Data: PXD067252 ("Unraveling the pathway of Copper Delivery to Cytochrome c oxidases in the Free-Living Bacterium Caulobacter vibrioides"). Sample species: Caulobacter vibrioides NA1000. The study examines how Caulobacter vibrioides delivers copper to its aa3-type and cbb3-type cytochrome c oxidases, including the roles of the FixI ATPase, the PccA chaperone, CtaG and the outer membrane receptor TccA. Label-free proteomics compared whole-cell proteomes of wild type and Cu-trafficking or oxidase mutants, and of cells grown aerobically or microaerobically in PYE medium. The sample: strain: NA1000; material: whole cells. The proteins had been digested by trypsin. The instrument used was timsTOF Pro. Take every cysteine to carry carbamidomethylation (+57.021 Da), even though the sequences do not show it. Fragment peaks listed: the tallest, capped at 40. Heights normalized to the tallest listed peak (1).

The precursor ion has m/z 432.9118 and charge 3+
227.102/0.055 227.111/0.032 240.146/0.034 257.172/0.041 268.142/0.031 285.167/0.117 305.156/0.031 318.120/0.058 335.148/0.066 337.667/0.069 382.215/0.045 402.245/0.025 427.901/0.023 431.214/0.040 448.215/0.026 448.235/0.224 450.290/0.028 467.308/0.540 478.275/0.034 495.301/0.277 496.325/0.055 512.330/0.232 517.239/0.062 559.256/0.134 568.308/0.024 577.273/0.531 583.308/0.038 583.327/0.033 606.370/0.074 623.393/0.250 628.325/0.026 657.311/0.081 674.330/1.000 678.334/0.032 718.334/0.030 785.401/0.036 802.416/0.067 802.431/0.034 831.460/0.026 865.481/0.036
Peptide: RQPLKPEICR
Confidence: 0.99
Modified residues: only the fixed ones
Formula: C55H97N19O15S
Error: +0.3 ppm
Protein match: histidine kinase (CCNA_02967, A0A0H3CBZ2)
Position in protein: 499-508
Taxon: Caulobacter vibrioides
Order taken from the database: R1-Q2, C9-R10
Labelled peaks:
y2: 335.148
y3: 448.235
y4: 577.273
y5: 674.330
y5^2+: 337.667
y6: 802.431
b2: 285.167
b3: 382.215
b4: 495.301
b5: 623.393
y2-NH3: 318.120
y3-NH3: 431.214
y4-H2O: 559.256
y5-NH3: 657.311
y6-NH3: 785.401
b2-NH3: 268.142
b4-NH3: 478.275
b5-NH3: 606.370
a2: 257.172
a4: 467.308
int(PE): 227.102